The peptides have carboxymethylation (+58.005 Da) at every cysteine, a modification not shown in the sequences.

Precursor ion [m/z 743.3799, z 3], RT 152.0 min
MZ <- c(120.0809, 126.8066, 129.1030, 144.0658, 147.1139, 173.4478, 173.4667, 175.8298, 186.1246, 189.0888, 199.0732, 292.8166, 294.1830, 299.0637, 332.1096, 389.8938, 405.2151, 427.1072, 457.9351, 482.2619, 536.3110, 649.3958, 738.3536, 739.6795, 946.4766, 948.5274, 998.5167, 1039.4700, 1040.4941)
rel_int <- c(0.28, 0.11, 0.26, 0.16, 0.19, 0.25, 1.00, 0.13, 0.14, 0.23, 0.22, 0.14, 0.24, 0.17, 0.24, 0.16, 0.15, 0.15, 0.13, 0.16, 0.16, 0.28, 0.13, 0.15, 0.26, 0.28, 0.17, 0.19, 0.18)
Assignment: DTDFGLKDFLQNNALLEFK (confidence 90%)
Modified residues: none | Elemental formula: C102H154N24O32 | Calculated monoisotopic mass: 2227.1161 Da | Explained intensity: 43% | Cleavages seen: 7 of 18 | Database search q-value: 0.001 | Order not fixed by the main ion series: D1-D3, F4-F9, L10-Q11, N12-A14, L16-E17
Ions assigned: 120.0809: imm(F), 948.5274: y8, 649.3958: y5, 129.1030: y1-H2O, 332.1096: b3, 294.1830: y2, 189.0888: a2, 199.0732: b2-H2O, 1039.4700: b9, 147.1139: y1, 536.3110: y4, 405.2151: y3-H2O

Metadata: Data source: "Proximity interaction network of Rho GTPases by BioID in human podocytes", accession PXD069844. The material is from Homo sapiens. Recorded for this sample: material: immortalized podocytes, streptavidin pulldown; treatment: BioID bait Cdc42; genotype: wild type. Digestion of the proteins employed trypsin. The experiment used Orbitrap Fusion as its mass spectrometer.